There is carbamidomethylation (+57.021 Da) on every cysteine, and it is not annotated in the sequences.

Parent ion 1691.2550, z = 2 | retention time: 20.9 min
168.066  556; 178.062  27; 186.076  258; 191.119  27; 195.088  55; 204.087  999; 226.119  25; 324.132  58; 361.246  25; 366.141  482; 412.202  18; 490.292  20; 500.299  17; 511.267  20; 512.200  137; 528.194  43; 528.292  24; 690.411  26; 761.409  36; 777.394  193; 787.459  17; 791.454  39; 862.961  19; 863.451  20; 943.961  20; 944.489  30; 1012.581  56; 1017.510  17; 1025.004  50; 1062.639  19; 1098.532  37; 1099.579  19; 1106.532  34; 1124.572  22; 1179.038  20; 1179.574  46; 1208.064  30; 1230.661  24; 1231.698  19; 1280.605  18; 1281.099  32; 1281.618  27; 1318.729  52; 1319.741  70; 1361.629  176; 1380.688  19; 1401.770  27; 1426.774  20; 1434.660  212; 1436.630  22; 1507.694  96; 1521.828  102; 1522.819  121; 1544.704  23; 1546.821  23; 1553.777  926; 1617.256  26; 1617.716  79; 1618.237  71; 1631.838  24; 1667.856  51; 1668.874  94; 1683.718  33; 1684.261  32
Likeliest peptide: KWNVTSLETLK carrying about 2061 Da of N-glycan of unsettled composition, taking the precursor as the M+2 isotope peak [0.90]
Observed mass: 3380.495 Da
Peak labels:
168.066  556 <HexNAc-2H2O oxonium>; 178.062  27 <none>; 186.076  258 <HexNAc-H2O oxonium>; 191.119  27 <none>; 195.088  55 <none>; 204.087  999 <HexNAc oxonium>; 226.119  25 <none>; 324.132  58 <none>; 361.246  25 <y3>; 366.141  482 <HexHexNAc oxonium>; 412.202  18 <b3-17>; 490.292  20 <y4>; 500.299  17 <a4>; 511.267  20 <b4-17>; 512.200  137 <HexHexNAcFuc oxonium>; 528.194  43 <Hex2HexNAc oxonium>; 528.292  24 <b4>; 690.411  26 <y6>; 761.409  36 <Y1^2+>; 777.394  193 <none>; 787.459  17 <none>; 791.454  39 <y7>; 862.961  19 <Y2^2+>; 863.451  20 <none>; 943.961  20 <Y3^2+>; 944.489  30 <none>; 1012.581  56 <none>; 1017.510  17 <none>; 1025.004  50 <Y4^2+>; 1062.639  19 <none>; 1098.532  37 <none>; 1099.579  19 <none>; 1106.532  34 <none>; 1124.572  22 <none>; 1179.038  20 <none>; 1179.574  46 <none>; 1208.064  30 <none>; 1230.661  24 <none>; 1231.698  19 <none>; 1280.605  18 <none>; 1281.099  32 <none>; 1281.618  27 <none>; 1318.729  52 <Y0>; 1319.741  70 <Y0 isotope>; 1361.629  176 <none>; 1380.688  19 <none>; 1401.770  27 <none>; 1426.774  20 <none>; 1434.660  212 <none>; 1436.630  22 <none>; 1507.694  96 <none>; 1521.828  102 <Y1>; 1522.819  121 <Y1 isotope>; 1544.704  23 <none>; 1546.821  23 <none>; 1553.777  926 <none>; 1617.256  26 <none>; 1617.716  79 <none>; 1618.237  71 <none>; 1631.838  24 <none>; 1667.856  51 <Y1+Fuc>; 1668.874  94 <none>; 1683.718  33 <none>; 1684.261  32 <none>

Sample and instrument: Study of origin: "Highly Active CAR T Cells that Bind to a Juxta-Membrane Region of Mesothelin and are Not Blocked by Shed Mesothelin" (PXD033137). Sample source (organism): Homo sapiens. Conditions of this sample: extract: anti-MSLN affinity-purified shed MSLN, trypsin digest; fraction: fraction 3. Enzyme used for proteolysis: trypsin. The mass spectrometer used for acquisition was Orbitrap Fusion.